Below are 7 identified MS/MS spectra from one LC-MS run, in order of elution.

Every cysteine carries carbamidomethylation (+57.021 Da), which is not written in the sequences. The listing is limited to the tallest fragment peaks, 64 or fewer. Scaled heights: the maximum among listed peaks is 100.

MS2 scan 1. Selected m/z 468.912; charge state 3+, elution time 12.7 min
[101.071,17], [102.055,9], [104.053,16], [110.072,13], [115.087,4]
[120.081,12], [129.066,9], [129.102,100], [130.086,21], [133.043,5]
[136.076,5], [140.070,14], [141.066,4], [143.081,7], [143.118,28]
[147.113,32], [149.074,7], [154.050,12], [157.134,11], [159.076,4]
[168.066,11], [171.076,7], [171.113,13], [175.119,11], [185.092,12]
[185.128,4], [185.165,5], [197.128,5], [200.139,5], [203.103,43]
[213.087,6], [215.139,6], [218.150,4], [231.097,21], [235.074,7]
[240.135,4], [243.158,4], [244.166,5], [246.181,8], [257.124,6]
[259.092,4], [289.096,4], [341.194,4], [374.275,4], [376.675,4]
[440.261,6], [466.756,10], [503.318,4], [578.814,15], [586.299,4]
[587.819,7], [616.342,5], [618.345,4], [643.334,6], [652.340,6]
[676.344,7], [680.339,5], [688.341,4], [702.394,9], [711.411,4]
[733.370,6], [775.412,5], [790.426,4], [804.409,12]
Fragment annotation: 147.113 [y_1], 246.181 [y_2], 374.275 [y_3], 503.318 [y_4], 618.345 [y_5], 733.370 [y_6], 804.409 [y_7], 466.756 [y_8(2+)], 587.819 [y_10(2+)], 652.340 [y_11(2+)], 231.097 [b_2], 129.102 [y_1-H2O], 130.086 [y_1-NH3], 243.158 [y_4-H2O(2+)], 578.814 [y_10-H2O(2+)], 643.334 [y_11-H2O(2+)], 213.087 [b_2-H2O], 203.103 [a_2], 102.055 [Imm-E]
Putative peptide: TEELKADDEKVK (99%)
Measured neutral mass: 1403.714 Da

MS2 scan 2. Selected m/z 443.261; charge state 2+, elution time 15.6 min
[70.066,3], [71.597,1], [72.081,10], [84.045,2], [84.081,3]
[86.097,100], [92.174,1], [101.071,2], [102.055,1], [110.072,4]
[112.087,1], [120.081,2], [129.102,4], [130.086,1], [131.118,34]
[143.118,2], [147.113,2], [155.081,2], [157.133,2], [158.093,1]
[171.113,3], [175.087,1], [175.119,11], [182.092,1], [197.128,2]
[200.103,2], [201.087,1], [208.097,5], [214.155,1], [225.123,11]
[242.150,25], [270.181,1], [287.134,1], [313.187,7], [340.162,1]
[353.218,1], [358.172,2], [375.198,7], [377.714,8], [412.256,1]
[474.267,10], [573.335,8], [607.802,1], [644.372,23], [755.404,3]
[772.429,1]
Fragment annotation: 175.119 [y_1], 375.198 [y_3], 474.267 [y_4], 573.335 [y_5], 644.372 [y_6], 772.429 [y_7], 242.150 [b_2], 313.187 [b_3], 412.256 [b_4], 158.093 [y_1-NH3], 287.134 [y_2-NH3], 358.172 [y_3-NH3], 755.404 [y_7-NH3], 377.714 [y_7-H2O(2+)], 225.123 [b_2-NH3], 214.155 [a_2], 143.118 [internal AV-CO], 171.113 [internal AV], 200.103 [internal QA], 201.087 [internal AE], 270.181 [internal AVV], 72.081 [Imm-V], 84.045 [Imm-E-H2O], 86.097 [Imm-L/I], 101.071 [Imm-Q], 102.055 [Imm-E], 112.087 [Imm-R-NH3]
Putative peptide: LQAVVAER (99%)
Measured neutral mass: 884.507 Da

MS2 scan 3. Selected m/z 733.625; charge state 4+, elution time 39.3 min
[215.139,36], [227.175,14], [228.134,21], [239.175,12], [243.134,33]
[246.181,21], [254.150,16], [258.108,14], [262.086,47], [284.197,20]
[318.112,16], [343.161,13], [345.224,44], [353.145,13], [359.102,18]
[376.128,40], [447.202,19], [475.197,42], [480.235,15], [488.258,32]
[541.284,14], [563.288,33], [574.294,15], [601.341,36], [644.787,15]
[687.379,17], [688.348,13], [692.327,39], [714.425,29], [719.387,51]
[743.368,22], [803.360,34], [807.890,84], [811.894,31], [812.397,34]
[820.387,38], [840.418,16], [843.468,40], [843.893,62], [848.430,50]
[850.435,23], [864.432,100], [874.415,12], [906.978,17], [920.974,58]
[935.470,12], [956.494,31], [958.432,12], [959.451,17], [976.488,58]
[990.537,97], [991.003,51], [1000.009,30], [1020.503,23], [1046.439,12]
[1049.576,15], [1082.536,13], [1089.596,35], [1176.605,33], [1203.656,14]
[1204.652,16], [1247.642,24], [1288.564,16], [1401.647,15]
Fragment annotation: 246.181 [y_2], 563.288 [y_5], 692.327 [y_6], 820.387 [y_7], 1020.503 [y_9], 743.368 [b_13(2+)], 807.890 [b_14(2+)], 864.432 [b_15(2+)], 920.974 [b_16(2+)], 956.494 [b_17(2+)], 1000.009 [b_18(2+)], 488.258 [y_4-H2O], 803.360 [y_7-NH3], 850.435 [y_15-H2O(2+)], 991.003 [b_18-H2O(2+)], 284.197 [internal AVI], 318.112 [internal EGM]
Putative peptide: RAVIESENSVERDELLASLQEGMEVK (90%)
Measured neutral mass: 2930.471 Da
Apparently also in the isolation window: M[Oxidation]NNVFEIINQAR, charge 2, m/z 732.87; its peaks: 262.086 [b_2], 376.128 [b_3], 475.197 [b_4], 601.341 [y_5], 714.425 [y_6], 843.468 [y_7], 990.537 [y_8], 1203.656 [y_10]

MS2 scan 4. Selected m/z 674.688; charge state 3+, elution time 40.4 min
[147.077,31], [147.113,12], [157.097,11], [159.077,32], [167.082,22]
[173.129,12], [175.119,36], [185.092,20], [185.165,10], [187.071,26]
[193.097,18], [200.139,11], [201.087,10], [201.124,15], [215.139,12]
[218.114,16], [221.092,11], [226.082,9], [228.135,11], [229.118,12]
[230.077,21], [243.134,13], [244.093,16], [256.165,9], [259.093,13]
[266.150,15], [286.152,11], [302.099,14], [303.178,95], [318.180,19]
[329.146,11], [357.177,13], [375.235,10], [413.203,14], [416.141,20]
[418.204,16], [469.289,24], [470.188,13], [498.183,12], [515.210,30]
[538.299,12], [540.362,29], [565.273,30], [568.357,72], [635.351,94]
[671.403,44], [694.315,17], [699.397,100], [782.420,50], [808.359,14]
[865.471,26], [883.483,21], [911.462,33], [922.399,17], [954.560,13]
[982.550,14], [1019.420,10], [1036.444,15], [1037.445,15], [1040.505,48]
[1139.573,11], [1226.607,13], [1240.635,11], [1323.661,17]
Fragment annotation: 175.119 [y_1], 375.235 [y_3], 538.299 [y_4], 635.351 [y_5], 318.180 [y_5(2+)], 782.420 [y_6], 911.462 [y_7], 1040.505 [y_8], 1139.573 [y_9], 1226.607 [y_10], 1323.661 [y_11], 469.289 [b_5], 568.357 [b_6], 699.397 [b_7], 883.483 [b_9], 982.550 [b_10], 1240.635 [b_12], 865.471 [b_9-H2O], 540.362 [a_6], 671.403 [a_7], 954.560 [a_10], 157.097 [internal PS-CO], 167.082 [internal PS-H2O], 173.129 [internal TV-CO], 185.092 [internal PS], 201.124 [internal TV], 229.118 [internal VE], 256.165 [internal IAA], 259.093 [internal EE], 413.203 [internal PSVE]
Putative peptide: RGIAAVMPSVEEFPYTVR (99%)
Measured neutral mass: 2021.042 Da
Apparently also in the isolation window: DADNVIENLNNNEFDQR, charge 3, m/z 673.97; its peaks: 187.071 [b_2], 302.099 [b_3], 303.178 [y_2], 416.141 [b_4], 418.204 [y_3], 515.210 [b_5], 565.273 [y_4], 694.315 [y_5], 808.359 [y_6], 922.399 [y_7], 1036.444 [y_8]

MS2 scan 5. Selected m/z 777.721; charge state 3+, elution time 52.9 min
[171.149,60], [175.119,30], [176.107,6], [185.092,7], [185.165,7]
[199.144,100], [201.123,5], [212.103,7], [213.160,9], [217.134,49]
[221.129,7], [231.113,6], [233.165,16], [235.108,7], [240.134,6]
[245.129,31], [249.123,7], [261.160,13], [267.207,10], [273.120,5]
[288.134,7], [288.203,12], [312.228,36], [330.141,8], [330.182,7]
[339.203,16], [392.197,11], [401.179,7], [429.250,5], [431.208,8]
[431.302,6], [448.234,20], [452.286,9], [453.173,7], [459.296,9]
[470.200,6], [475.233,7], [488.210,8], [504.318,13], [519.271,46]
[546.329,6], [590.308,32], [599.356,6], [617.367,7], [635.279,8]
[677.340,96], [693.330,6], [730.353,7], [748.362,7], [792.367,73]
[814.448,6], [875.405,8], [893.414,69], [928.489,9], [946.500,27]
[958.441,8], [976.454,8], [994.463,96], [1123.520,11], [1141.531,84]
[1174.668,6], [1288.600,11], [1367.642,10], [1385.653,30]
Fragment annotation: 175.119 [y_1], 288.203 [y_2], 448.234 [y_3], 519.271 [y_4], 590.308 [y_5], 677.340 [y_6], 792.367 [y_7], 893.414 [y_8], 994.463 [y_9], 1141.531 [y_10], 1288.600 [y_11], 1385.653 [y_12], 693.330 [y_12(2+)], 199.144 [b_2], 312.228 [b_3], 459.296 [b_4], 546.329 [b_5], 617.367 [b_6], 946.500 [b_10], 431.208 [y_3-NH3], 875.405 [y_8-H2O], 976.454 [y_9-H2O], 1123.520 [y_10-H2O], 1367.642 [y_12-H2O], 599.356 [b_6-H2O], 814.448 [b_9-H2O], 928.489 [b_10-H2O], 171.149 [a_2], 431.302 [a_4], 185.165 [internal VI-CO], 212.103 [internal NP], 213.160 [internal VI], 217.134 [internal PF-CO], 221.129 [internal FT-CO], 231.113 [internal FT-H2O], 233.165 [internal IF-CO], 235.108 [internal FS], 245.129 [internal PF], 249.123 [internal FT], 261.160 [internal IF], 273.120 [internal TGN], 330.141 [internal GTGN], 392.197 [internal PFF]
Putative peptide: VVIFSAGTGNPFFTTDSAACLR (99%)
Measured neutral mass: 2330.141 Da

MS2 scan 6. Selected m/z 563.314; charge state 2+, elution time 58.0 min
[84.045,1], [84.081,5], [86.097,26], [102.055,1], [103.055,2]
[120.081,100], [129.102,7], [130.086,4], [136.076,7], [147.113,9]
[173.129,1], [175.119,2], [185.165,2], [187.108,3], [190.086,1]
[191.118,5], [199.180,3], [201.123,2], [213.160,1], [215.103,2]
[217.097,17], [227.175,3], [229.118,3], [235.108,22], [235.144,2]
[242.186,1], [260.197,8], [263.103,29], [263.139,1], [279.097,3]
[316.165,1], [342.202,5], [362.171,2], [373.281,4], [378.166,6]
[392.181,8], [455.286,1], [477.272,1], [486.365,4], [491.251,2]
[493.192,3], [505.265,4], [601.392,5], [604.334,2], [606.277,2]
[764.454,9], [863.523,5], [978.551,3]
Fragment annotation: 147.113 [y_1], 260.197 [y_2], 373.281 [y_3], 486.365 [y_4], 601.392 [y_5], 764.454 [y_6], 863.523 [y_7], 978.551 [y_8], 263.103 [b_2], 362.171 [b_3], 129.102 [y_1-H2O], 130.086 [y_1-NH3], 242.186 [y_2-H2O], 235.108 [a_2], 187.108 [internal DV-CO], 199.180 [internal LL-CO], 201.123 [internal DL-CO], 215.103 [internal DV], 227.175 [internal LL], 229.118 [internal DL], 235.144 [internal VY-CO], 263.139 [internal VY], 279.097 [internal YD], 342.202 [internal DLL], 378.166 [internal DVY], 392.181 [internal YDL], 455.286 [internal DLLL], 491.251 [internal VYDL], 493.192 [internal DVYD], 505.265 [internal YDLL], 84.081 [Imm-K-NH3], 86.097 [Imm-L/I], 120.081 [Imm-F], 136.076 [Imm-Y]
Putative peptide: FDVYDLLLK (99%)
Measured neutral mass: 1124.613 Da

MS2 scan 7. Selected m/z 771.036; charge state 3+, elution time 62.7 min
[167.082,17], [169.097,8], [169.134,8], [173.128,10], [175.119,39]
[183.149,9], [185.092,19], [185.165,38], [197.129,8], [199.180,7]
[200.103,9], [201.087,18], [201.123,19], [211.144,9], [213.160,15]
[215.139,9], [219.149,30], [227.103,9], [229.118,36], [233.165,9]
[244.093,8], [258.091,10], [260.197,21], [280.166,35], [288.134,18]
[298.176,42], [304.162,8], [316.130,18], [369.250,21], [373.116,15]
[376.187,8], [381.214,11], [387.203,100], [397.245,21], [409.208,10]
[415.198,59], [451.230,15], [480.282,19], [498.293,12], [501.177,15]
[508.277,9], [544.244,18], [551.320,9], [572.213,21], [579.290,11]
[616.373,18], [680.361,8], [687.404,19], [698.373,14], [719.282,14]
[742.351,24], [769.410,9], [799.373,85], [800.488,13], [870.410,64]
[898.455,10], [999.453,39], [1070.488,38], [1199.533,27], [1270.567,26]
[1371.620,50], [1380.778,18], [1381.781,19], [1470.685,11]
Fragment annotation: 175.119 [y_1], 304.162 [y_2], 451.230 [y_3], 579.290 [y_4], 742.351 [y_5], 799.373 [y_6], 870.410 [y_7], 999.453 [y_8], 1070.488 [y_9], 1199.533 [y_10], 1270.567 [y_11], 1371.620 [y_12], 1470.685 [y_13], 316.130 [b_3], 415.198 [b_4], 544.244 [b_5], 288.134 [a_3], 387.203 [a_4], 167.082 [internal PS-H2O], 173.128 [internal SL-CO], 185.092 [internal PS], 185.165 [internal LV-CO], 201.087 [internal AE], 201.123 [internal SL], 213.160 [internal LV], 227.103 [internal EP], 229.118 [internal VE], 280.166 [internal PSL-H2O], 298.176 [internal PSL], 376.187 [internal FVE], 397.245 [internal PSLV], 498.293 [internal PSLVT]
Putative peptide: [Gln->pyro-Glu]-QGFVEPSLVTAEAEAGYQFER (99%)
Measured neutral mass: 2310.086 Da

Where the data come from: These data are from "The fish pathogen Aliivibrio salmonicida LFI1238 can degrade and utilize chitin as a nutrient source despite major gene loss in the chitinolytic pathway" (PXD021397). Organism of origin: Aliivibrio salmonicida LFI1238. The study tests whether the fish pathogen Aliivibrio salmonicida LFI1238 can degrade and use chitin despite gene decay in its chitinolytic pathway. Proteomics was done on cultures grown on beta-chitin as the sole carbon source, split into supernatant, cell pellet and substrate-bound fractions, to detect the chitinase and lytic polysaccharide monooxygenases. Experimental condition: strain: LFI1238; medium: minimal medium with 1% beta-chitin as sole carbon source; time: mid-exponential phase. The peptides result from digestion with trypsin. MS/MS on Q Exactive, fragmentation by HCD.